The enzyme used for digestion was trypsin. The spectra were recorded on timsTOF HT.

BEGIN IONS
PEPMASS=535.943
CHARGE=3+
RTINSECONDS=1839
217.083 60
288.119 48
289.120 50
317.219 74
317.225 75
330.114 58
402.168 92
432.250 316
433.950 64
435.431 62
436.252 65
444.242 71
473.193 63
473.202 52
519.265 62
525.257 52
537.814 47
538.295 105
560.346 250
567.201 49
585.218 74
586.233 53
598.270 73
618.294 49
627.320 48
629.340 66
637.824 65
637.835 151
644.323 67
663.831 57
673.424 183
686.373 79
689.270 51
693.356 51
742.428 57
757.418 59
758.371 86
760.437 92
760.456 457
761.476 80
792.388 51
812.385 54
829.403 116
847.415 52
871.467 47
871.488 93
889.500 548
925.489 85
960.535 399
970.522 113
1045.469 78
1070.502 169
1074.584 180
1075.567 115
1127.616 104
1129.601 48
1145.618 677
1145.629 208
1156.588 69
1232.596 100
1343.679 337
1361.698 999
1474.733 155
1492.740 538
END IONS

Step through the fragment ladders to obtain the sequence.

The neutral mass is 1604.807 Da for the 3+ precursor at m/z 535.943.

We read the y series from the C-terminus, starting from water plus a proton (19.018):
y(n) 317.219: +298.201 = a gap that this step does not resolve
y(n) 432.250: +115.031 = D
y(n) 560.346: +128.096 = K
y(n) 673.424: +113.078 = L/I
y(n) 760.456: +87.032 = S
y(n) 889.500: +129.044 = E
y(n) 960.535: +71.035 = A
y(n) 1074.584: +114.049 = N
y(n) 1145.618: +71.034 = A
y(n) 1361.698: +216.080 = a gap that could be D + T, or E + S
y(n) 1492.740: +131.042 = M
From the final y ion to the full peptide (MH+): 113.07 = L/I

Together the steps give LM[216.080]ANAESLKD[298.201], with each open stretch written as its mass. Each L may be isoleucine.

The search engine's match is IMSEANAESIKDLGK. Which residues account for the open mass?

216.080 Da is SE, whose residues add up to 216.075.
298.201 Da is LGK, whose residues add up to 298.200.
Calculated mass 1604.808 Da; observed 1604.807 Da.

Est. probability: 99%
Peak assignments: 317.219 -> y3; 432.250 -> y4; 560.346 -> y5; 673.424 -> y6; 760.456 -> y7; 889.500 -> y8; 960.535 -> y9; 1074.584 -> y10; 1145.618 -> y11; 637.835 -> y12^2+; 1361.698 -> y13; 1492.740 -> y14; 871.488 -> y8-18; 436.252 -> y8-18^2+; 1127.616 -> y11-18; 1343.679 -> y13-18; 1474.733 -> y14-18; 217.083 -> SE internal; 288.119 -> SEA internal